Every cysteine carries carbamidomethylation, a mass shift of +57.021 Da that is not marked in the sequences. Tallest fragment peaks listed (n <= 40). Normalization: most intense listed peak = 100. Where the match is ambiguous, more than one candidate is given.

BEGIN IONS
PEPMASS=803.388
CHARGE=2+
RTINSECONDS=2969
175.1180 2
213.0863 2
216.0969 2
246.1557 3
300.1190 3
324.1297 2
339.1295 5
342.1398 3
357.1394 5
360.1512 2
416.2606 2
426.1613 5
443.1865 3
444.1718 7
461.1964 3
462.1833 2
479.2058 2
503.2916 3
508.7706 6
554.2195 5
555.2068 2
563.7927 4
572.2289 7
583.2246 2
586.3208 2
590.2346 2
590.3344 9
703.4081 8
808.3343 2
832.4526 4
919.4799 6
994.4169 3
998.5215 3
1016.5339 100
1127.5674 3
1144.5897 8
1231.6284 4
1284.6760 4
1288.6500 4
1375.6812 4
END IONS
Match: ETSGSQPSELSSGIAR
Chance of being right: 0.99
Modified residues: none | Elemental formula: C64H108N20O28 | Calculated mass: 1604.7642 Da | Share of listed intensity explained: 82% | Bonds covered: 13 of 15 | Precursor neutral mass: 1604.761 Da | Residues the ladder does not order: E1-T2, G13-I14
Peaks accounted for:
- 175.1180: y1
- 213.0863: b2-H2O
- 216.0969: SQ internal
- 246.1557: y2
- 300.1190: b3-H2O
- 357.1394: b4-H2O
- 360.1512: SGSQ internal
- 416.2606: y4
- 444.1718: b5-H2O
- 462.1833: b5
- 503.2916: y5
- 508.7706: y10++
- 563.7927: y11-H2O++
- 572.2289: b6-H2O
- 590.2346: b6
- 590.3344: y6
- 703.4081: y7
- 832.4526: y8
- 919.4799: y9
- 998.5215: y10-H2O
- 1016.5339: y10
- 1127.5674: y11-NH3
- 1144.5897: y11
- 1231.6284: y12
- 1288.6500: y13
- 1375.6812: y14

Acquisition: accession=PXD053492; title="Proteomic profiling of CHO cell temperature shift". Source organism: Cricetulus griseus. Experimental condition: strain: CHO-K1 (monoclonal antibody producing); material: cells; medium: SFM-II; treatment: temperature shift to 31 °C. Proteolytic enzyme: trypsin. How were the spectra acquired? On Orbitrap Eclipse, using HCD.